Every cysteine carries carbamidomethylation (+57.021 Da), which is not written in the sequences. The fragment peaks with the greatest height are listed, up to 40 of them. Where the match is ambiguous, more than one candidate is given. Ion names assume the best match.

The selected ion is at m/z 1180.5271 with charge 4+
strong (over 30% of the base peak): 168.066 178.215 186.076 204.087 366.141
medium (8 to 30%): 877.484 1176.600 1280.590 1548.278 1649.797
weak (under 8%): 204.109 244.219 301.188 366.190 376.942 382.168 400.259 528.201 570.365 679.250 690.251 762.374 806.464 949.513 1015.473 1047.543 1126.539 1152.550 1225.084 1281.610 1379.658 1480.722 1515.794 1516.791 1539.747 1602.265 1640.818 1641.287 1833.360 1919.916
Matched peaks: 301.188 is y3 +GPK, 400.259 is y4 +V, 570.365 is y6 +GI, 877.484 is y9 +SGY, 1152.550 is y11 +CD, 1280.590 is y12 +Q, 1379.658 is y13 +V, 1480.722 is y14 +T, 1919.916 is y18, 1047.543 is b9, 1176.600 is b10 +E, 168.066 is oxonium HexNAc-2H2O, 186.076 is oxonium HexNAc-H2O, 204.087 is oxonium HexNAc, 366.141 is oxonium HexHexNAc, 528.201 is oxonium Hex2HexNAc, 1548.278 is Y0^2, 1649.797 is Y1^2
Leading candidate: LSVDKNQYVEPEN[Glycan:HexNAc4Hex5]VTVQCDSGYGIVGPK selected as M+1 (confidence 0.90)
Formula: C196H313N39O92S; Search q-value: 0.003; Order taken from the database: L1-V9, P11-V14, C18-D19, S20-Y22, G23-I24, G26-K28

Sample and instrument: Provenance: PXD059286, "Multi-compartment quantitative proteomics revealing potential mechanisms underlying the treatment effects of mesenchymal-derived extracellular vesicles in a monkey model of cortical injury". Sample origin: Macaca mulatta. Experimental condition: material: depleted plasma; health: cortical injury of primary motor cortex; time: 14 days after injury (before second infusion). Digestion of the proteins employed trypsin. Instrument used: Orbitrap Fusion Lumos. Fragmentation used: HCD.